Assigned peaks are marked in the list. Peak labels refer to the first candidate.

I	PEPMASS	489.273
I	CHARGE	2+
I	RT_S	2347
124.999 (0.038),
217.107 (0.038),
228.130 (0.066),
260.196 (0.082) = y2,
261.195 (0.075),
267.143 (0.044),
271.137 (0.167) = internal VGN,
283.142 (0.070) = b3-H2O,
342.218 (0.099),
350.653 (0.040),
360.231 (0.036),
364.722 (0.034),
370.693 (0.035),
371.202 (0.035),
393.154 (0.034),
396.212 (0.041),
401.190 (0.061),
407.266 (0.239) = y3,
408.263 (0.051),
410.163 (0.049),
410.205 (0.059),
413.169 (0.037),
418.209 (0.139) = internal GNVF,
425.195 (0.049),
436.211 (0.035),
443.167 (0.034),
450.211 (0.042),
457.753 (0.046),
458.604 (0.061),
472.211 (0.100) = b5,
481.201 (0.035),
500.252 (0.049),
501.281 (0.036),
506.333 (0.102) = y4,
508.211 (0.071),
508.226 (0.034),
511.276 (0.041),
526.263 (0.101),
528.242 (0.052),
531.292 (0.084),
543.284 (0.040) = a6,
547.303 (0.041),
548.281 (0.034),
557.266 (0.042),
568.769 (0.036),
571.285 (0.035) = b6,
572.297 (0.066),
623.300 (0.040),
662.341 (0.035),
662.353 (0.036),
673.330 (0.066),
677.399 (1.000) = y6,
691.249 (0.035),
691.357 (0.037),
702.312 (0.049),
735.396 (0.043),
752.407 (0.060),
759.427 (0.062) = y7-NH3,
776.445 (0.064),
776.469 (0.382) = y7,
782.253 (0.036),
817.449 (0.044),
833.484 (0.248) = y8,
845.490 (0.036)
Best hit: (cam)-SGVGNVFIK (75%)

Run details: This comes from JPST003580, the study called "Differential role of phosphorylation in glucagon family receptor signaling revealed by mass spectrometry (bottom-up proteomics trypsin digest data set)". The sample was taken from Homo sapiens. FreeStyle 293-F lysates; anti-FLAG (or streptavidin) enrichment on AssayMap Bravo; reduction, alkylation, trypsin/Lys-C digest; nanoElute C18 80 min gradient on timsTOF Pro, DDA-PASEF and DIA-PASEF; Mascot search and Skyline quantification. Sample details: strain: FreeStyle 293-F; material: cells; treatment: biotinylated GCGR antagonist; dose: 1 µM; time: 10 min. For digestion, trypsin was used.